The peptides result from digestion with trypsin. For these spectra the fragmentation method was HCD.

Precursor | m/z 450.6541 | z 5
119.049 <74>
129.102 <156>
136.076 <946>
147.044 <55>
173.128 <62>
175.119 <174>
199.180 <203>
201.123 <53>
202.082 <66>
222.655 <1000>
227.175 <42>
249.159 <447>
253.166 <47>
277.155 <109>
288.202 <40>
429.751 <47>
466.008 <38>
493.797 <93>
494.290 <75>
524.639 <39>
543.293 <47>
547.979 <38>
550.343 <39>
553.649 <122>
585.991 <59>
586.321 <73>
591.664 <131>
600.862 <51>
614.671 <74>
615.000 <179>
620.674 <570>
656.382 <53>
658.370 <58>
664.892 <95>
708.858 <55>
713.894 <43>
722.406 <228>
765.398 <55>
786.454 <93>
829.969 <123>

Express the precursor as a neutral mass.
A neutral mass of 2248.234 Da follows from (m/z − 1.00728) × 5.

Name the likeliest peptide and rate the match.
YLISNSKDQTIKLWDIRR (very strong)

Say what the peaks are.
imm Y 136.076 | int(IS-CO) 173.128 | y1 175.119 | int(LI-CO) 199.180 | int(IS) 201.123 | int(SN) 202.082 | y3 2+ 222.655 | int(LI) 227.175 | a2 249.159 | b2 277.155 | y6 2+ 429.751 | y7 2+ 493.797 | y12 3+ 524.639 | int(KLWD) 543.293 | y8 2+ 550.343 | y13 3+ 553.649 | y14 3+ 591.664 | y9 2+ 600.862 | y15 3+ 620.674 | y10-NH3 2+ 656.382 | y16 3+ 658.370 | y10 2+ 664.892 | y11-NH3 2+ 713.894 | y11 2+ 722.406 | y12 2+ 786.454 | y13 2+ 829.969

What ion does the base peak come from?
It is y3 2+ at m/z 222.655: the last 3 residues (IRR), charge 2+.